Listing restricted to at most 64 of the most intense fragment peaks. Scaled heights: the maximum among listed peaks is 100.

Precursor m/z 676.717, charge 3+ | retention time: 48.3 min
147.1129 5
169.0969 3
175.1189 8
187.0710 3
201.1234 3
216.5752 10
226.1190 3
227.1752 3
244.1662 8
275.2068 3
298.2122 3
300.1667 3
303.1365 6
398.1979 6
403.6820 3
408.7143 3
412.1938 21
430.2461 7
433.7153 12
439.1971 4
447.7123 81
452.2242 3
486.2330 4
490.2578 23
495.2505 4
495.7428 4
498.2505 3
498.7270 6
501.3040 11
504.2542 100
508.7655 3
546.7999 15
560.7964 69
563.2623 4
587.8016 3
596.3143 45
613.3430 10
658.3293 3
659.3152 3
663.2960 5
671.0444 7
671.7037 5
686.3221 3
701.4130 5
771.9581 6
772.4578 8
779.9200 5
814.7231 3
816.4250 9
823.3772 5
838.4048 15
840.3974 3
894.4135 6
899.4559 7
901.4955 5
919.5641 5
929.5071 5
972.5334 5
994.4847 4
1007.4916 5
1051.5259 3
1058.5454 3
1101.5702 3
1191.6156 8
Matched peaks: 175.12 is y1; 919.56 is y9; 771.96 is y15(2+); 486.23 is b4; 779.92 is b15(2+); 671.04 is precursor-NH3(3+)
First choice: REAEPAAREVPAPALPVVR (confidence 60%)
Neutral mass: 2027.129 Da
Likely co-fragmented peptide: KPYVVNDLEAEASLPEKK, charge 3, m/z 677.37; its peaks: 147.11 is y1; 275.21 is y2; 501.30 is y4; 772.46 is y7; 816.43 is b7; 901.50 is y8; 929.51 is b8; 972.53 is y9; 1058.55 is b9

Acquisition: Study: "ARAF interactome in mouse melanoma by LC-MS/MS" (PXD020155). The sample under study is from Mus musculus. Proteins were digested with trypsin. Note that the data were acquired on Q Exactive HF-X with HCD fragmentation.